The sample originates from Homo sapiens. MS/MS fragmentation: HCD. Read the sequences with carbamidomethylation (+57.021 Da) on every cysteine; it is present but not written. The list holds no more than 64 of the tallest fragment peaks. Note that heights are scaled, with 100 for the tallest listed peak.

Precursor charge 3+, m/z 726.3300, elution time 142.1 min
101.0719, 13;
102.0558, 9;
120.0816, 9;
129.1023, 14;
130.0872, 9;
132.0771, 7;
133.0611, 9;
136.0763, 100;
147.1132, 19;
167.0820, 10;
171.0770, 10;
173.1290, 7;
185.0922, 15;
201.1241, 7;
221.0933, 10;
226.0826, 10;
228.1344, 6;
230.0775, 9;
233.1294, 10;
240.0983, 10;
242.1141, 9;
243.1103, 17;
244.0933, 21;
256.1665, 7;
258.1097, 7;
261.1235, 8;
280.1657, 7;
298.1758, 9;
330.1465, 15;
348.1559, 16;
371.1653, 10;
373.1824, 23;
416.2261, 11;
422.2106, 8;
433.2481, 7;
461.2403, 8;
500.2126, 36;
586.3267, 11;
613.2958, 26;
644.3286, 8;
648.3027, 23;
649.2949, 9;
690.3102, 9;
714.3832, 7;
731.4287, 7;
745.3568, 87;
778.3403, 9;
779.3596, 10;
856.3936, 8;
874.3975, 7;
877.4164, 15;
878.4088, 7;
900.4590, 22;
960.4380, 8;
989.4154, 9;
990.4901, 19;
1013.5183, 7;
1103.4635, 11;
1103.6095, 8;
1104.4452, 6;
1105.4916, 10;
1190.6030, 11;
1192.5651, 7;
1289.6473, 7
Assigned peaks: 147.11 [y1 +K], 422.21 [y4 +GSM], 648.30 [y6 +PE], 745.36 [y7 +P], 373.18 [y7(2+)], 874.40 [y8 +E], 989.42 [y9 +D], 1104.45 [y10 +N[Deamidated]], 243.11 [b2 +NQ], 371.17 [b3 +Q], 500.21 [b4 +E], 613.30 [b5 +I], 960.44 [b8 +PSY], 129.10 [y1-18], 130.09 [y1-17], 261.12 [y2-17], 348.16 [y3-17], 856.39 [y8-18], 226.08 [b2-17], 779.36 [b7-18], 167.08 [internal PS-18], 185.09 [internal PS], 240.10 [internal QE-18], 258.11 [internal QE], 280.17 [internal IPS-18], 298.18 [internal IPS], 461.24 [internal IPSY], 101.07 [Imm-Q], 102.06 [Imm-E], 136.08 [Imm-Y]
Peptide: NQQEIPSYLN[Deamidated]DEPPEGSMK
Assignment confidence: 60%
Other candidates: NQQEIPSYLNDEPPEGSMK picked at isotope +1 (prob. 35%)
Protein match: Transmembrane protein 263 (TMEM263, Q8WUH6)
Protein positions: 7-25
Organism: Homo sapiens